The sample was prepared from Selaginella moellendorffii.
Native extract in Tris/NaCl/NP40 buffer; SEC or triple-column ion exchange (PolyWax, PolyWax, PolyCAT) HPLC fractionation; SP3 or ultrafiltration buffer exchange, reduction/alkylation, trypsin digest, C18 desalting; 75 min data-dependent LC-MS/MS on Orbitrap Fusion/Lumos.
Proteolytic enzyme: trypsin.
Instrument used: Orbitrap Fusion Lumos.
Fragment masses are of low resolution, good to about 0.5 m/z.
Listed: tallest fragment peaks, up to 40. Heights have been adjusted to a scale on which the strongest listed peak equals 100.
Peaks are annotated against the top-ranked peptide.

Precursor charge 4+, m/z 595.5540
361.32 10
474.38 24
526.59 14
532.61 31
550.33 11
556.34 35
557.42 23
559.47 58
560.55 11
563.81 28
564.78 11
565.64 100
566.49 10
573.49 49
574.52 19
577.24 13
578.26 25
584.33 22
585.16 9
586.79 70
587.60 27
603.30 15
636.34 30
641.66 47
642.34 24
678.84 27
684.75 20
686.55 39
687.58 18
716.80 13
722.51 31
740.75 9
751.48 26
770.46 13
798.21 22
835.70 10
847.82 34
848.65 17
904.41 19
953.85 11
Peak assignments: 361.32 -> y3 +EGR, 474.38 -> y4 +L, 573.49 -> y5 +V, 686.55 -> y6 +I, 641.66 -> y17³⁺, 684.75 -> y18³⁺ +E, 722.51 -> y19³⁺ +L, 751.48 -> y20³⁺ +S, 770.46 -> y21³⁺ +G, 798.21 -> b15²⁺, 532.61 -> b15³⁺, 847.82 -> b16²⁺ +V, 565.64 -> b16³⁺, 953.85 -> b18²⁺ +IV, 636.34 -> b18³⁺, 603.30 -> b17³⁺ or y16-H2O³⁺, 740.75 -> y13²⁺ or b14²⁺, 574.52 -> y5 13C, 687.58 -> y6 13C
Likeliest peptide: AGSLEPAHHHTFGHDVIVLEGR 0.99
Mods: none
Calculated monoisotopic mass: 2378.1880 Da
Matched intensity: 53%
Cleavages seen: 10 of 21
Measured neutral mass: 2378.187 Da